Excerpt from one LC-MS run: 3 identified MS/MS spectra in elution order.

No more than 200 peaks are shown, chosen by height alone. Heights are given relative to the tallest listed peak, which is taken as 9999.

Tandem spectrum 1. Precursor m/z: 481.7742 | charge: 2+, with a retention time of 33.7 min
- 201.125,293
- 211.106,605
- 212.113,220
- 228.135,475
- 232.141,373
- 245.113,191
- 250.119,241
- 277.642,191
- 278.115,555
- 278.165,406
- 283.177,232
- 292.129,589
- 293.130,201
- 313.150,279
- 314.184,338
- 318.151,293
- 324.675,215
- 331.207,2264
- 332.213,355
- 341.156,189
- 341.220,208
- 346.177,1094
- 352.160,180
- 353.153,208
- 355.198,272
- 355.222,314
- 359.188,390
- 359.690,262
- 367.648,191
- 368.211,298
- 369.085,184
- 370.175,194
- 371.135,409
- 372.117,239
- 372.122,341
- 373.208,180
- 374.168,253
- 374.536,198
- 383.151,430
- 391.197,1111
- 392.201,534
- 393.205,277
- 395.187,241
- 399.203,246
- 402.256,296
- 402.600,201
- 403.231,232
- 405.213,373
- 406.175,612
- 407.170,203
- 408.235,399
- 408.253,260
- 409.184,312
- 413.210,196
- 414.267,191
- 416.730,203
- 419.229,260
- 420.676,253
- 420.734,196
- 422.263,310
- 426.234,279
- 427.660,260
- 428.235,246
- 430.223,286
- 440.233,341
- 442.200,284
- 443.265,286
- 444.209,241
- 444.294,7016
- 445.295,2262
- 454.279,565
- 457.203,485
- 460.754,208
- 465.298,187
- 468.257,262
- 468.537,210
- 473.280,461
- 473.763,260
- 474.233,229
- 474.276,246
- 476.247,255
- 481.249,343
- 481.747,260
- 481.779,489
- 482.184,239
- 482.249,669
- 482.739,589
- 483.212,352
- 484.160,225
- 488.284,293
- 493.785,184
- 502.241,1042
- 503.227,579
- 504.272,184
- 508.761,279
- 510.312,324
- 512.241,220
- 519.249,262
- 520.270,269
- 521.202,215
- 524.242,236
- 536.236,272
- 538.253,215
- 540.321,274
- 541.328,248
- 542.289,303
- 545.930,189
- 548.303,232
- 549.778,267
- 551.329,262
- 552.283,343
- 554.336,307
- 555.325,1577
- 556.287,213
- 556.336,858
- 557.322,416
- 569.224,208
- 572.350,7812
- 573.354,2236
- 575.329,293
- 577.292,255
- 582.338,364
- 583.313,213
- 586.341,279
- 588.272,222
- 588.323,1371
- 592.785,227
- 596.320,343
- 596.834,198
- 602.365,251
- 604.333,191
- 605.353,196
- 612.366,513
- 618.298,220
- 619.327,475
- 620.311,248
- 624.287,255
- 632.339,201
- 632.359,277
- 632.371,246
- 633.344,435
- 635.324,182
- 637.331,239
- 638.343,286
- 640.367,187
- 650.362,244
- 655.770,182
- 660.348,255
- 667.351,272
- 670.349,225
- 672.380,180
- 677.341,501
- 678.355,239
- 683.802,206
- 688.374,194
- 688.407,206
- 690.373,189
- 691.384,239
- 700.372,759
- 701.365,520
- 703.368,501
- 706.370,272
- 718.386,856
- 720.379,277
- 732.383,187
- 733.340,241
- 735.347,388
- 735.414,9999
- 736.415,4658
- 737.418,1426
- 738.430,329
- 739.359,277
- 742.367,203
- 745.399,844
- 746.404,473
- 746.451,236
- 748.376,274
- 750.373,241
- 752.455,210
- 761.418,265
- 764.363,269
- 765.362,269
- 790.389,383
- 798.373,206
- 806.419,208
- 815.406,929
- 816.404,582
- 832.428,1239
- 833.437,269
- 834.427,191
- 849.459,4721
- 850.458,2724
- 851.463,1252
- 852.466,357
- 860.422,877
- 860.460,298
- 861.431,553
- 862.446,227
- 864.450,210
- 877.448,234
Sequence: LNYQIVGR [0.99]
Marked peaks: 232.141 = y2; 331.207 = y3; 444.294 = y4; 572.350 = y5; 735.414 = y6; 368.211 = y6 2+; 849.459 = y7; 228.135 = b2; 391.197 = b3; 519.249 = b4; 632.339 = b5; 314.184 = y3-NH3; 555.325 = y5-NH3; 278.165 = y5-NH3 2+; 718.386 = y6-NH3; 832.428 = y7-NH3; 211.106 = b2-NH3; 374.168 = b3-NH3; 250.119 = NY-CO internal; 278.115 = NY internal; 292.129 = YQ internal; 341.220 = QIV internal; 405.213 = YQI internal; 406.175 = NYQ internal; 293.130 = YQ internal 13C; 332.213 = y3 13C; 392.201 = b3 13C; 393.205 = b3 13C2; 445.295 = y4 13C; 573.354 = y5 13C; 736.415 = y6 13C; 737.418 = y6 13C2; 833.437 = y7-NH3 13C; 850.458 = y7 13C; 851.463 = y7 13C2; 852.466 = y7 13C3

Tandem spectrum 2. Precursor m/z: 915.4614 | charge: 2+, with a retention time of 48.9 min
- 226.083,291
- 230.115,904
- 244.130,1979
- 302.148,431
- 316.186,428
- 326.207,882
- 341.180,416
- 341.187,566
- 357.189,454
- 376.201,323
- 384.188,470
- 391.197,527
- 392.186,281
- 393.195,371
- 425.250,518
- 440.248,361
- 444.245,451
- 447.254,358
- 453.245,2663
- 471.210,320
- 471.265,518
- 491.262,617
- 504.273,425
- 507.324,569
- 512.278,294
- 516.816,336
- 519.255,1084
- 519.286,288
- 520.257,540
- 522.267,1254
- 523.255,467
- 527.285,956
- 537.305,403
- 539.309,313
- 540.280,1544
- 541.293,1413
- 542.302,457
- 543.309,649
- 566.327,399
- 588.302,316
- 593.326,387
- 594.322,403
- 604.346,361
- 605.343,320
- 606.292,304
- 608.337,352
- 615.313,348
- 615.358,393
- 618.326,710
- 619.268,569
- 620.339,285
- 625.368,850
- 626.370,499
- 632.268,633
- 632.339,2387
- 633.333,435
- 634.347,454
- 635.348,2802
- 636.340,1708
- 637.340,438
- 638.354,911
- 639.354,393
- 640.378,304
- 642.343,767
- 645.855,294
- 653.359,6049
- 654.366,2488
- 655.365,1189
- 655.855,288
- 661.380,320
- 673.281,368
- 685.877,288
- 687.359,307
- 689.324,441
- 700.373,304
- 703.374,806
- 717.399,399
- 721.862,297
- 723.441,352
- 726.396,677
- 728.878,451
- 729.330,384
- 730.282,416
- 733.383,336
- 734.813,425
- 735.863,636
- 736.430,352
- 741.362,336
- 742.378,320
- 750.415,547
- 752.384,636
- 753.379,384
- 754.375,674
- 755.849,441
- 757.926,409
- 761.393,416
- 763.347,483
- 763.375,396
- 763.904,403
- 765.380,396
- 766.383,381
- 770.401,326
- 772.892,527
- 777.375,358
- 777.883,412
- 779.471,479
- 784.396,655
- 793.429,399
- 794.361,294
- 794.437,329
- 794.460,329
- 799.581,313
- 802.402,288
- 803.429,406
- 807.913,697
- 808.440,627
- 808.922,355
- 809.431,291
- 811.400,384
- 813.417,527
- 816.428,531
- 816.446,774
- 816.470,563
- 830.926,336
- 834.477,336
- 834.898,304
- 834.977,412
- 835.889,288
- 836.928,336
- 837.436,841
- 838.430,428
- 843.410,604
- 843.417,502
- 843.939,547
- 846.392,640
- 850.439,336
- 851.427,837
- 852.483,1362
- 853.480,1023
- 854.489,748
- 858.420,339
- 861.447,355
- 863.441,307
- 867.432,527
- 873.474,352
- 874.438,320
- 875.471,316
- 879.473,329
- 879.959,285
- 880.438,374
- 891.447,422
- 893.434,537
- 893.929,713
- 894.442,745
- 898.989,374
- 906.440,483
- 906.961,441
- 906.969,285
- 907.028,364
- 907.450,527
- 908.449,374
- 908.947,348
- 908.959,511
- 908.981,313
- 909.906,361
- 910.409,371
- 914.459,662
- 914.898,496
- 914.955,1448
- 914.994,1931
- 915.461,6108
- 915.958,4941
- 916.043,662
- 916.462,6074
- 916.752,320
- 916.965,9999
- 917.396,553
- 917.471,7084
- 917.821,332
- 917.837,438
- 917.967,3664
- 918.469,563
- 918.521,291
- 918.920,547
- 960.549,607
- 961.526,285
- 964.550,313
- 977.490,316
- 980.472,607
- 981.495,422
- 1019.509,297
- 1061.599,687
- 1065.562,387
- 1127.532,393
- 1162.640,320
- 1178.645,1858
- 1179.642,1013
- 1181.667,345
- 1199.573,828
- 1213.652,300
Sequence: YINQIAFSGANDFLEK [0.90]
Marked peaks: 765.380 = y6; 893.434 = y8; 980.472 = y9; 1127.532 = y10; 777.375 = y14 2+; 391.197 = b3; 519.255 = b4; 632.339 = b5; 703.374 = b6; 850.439 = b7; 615.313 = b5-NH3; 491.262 = a4; 604.346 = a5; 520.257 = b4 13C; 766.383 = y6 13C; 777.883 = y14 2+ 13C

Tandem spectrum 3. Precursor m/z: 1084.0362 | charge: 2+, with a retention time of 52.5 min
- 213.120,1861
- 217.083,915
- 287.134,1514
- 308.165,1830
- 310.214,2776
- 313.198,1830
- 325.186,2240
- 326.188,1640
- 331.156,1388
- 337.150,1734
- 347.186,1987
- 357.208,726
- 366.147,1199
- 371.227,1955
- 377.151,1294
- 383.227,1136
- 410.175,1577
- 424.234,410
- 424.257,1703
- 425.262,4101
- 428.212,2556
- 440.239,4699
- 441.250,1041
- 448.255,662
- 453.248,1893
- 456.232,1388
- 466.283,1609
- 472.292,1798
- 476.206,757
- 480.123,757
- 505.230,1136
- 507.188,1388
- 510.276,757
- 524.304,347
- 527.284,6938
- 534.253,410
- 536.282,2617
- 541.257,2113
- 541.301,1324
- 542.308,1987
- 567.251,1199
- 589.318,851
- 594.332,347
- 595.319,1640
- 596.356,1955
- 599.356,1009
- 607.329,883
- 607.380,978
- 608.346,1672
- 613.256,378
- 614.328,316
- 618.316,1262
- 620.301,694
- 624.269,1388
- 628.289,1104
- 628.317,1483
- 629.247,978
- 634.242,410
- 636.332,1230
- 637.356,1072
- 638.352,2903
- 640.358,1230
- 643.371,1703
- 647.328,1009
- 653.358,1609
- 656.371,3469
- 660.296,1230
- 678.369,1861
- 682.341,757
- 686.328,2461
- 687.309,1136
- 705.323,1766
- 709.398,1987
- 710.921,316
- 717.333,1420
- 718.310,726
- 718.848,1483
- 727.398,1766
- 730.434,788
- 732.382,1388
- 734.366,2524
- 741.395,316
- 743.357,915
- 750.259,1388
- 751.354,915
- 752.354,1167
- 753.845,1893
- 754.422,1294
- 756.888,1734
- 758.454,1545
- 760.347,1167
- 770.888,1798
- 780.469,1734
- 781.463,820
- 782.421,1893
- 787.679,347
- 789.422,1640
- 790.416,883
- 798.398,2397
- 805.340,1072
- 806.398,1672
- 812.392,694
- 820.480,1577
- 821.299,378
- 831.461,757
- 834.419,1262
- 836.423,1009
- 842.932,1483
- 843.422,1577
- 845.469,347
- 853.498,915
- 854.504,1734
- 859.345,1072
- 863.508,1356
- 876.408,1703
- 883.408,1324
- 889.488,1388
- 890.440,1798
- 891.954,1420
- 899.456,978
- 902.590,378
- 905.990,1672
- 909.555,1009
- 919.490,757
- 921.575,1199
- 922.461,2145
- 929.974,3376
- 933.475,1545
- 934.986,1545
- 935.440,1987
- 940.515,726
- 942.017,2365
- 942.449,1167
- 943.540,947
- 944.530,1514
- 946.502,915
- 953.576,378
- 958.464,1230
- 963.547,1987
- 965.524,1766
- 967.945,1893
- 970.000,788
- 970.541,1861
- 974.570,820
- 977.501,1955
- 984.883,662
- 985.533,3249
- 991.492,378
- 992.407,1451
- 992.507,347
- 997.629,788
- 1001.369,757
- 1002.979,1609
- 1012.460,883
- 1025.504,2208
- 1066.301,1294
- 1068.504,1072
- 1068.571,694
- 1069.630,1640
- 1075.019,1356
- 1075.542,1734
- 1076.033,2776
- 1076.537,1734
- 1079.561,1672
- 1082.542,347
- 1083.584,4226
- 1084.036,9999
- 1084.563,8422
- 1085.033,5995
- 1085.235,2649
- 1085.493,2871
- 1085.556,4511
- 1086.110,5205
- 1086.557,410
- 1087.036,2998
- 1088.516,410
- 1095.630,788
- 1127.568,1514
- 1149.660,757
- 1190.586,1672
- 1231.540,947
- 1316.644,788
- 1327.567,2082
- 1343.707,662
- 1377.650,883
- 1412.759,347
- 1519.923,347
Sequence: NPIVFFDLETTGTNINTDR [0.90]
Marked peaks: 505.230 = y4; 618.316 = y5; 890.440 = y8; 991.492 = y9; 325.186 = b3; 424.257 = b4; 946.502 = b8; 1075.542 = b9; 308.165 = b3-NH3; 1316.644 = b12-H2O; 1075.019 = prec-H2O 2+; 1084.036 = prec 2+; 1076.537 = b9 13C

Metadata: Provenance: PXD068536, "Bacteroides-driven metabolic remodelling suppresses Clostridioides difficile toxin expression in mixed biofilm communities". Origin (species): Phocaeicola dorei CL02T00C15. The proteins underwent trypsin digestion. Data were collected on timsTOF Pro.